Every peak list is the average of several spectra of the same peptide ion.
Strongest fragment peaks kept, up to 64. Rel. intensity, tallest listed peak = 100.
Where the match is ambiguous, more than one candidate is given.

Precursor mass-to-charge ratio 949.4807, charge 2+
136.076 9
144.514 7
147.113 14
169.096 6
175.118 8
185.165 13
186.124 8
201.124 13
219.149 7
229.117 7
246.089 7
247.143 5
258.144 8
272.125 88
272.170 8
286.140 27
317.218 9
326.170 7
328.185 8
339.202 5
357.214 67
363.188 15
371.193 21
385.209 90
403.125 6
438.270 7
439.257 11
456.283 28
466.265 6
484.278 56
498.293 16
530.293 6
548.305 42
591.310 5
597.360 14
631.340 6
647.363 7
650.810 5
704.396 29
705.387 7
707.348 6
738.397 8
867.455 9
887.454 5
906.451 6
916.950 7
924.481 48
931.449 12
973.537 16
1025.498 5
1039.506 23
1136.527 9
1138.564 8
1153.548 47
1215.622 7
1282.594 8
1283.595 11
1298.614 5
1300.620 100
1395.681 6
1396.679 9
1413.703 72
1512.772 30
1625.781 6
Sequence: VGDIVIFNDGYGVK[Carboxymethyl]SEK (fairly confident, 95%)
Explained intensity: 39% | From protein: Co-chaperonin GroES (groES, P0A6F9) | Position in protein: 61-77
Assignments:
136.076 9 imm. Y
144.514 7 n/a
147.113 14 y1
169.096 6 n/a
175.118 8 n/a
185.165 13 n/a
186.124 8 n/a
201.124 13 n/a
219.149 7 n/a
229.117 7 n/a
246.089 7 n/a
247.143 5 n/a
258.144 8 y2-H2O
272.125 88 b3
272.170 8 n/a
286.140 27 internal GDI
317.218 9 n/a
326.170 7 n/a
328.185 8 internal DIV
339.202 5 n/a
357.214 67 a4
363.188 15 y3
371.193 21 n/a
385.209 90 b4
403.125 6 n/a
438.270 7 n/a
439.257 11 n/a
456.283 28 a5
466.265 6 b5-H2O
484.278 56 b5
498.293 16 n/a
530.293 6 n/a
548.305 42 n/a
591.310 5 n/a
597.360 14 b6
631.340 6 n/a
647.363 7 n/a
650.810 5 n/a
704.396 29 n/a
705.387 7 n/a
707.348 6 n/a
738.397 8 n/a
867.455 9 n/a
887.454 5 n/a
906.451 6 n/a
916.950 7 n/a
924.481 48 n/a
931.449 12 n/a
973.537 16 n/a
1025.498 5 n/a
1039.506 23 n/a
1136.527 9 y10-H2O
1138.564 8 n/a
1153.548 47 n/a
1215.622 7 n/a
1282.594 8 n/a
1283.595 11 y11-H2O
1298.614 5 n/a
1300.620 100 n/a
1395.681 6 n/a
1396.679 9 y12-H2O
1413.703 72 n/a
1512.772 30 n/a
1625.781 6 n/a

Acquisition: The analysed material came from Escherichia coli. MS/MS fragmentation: HCD.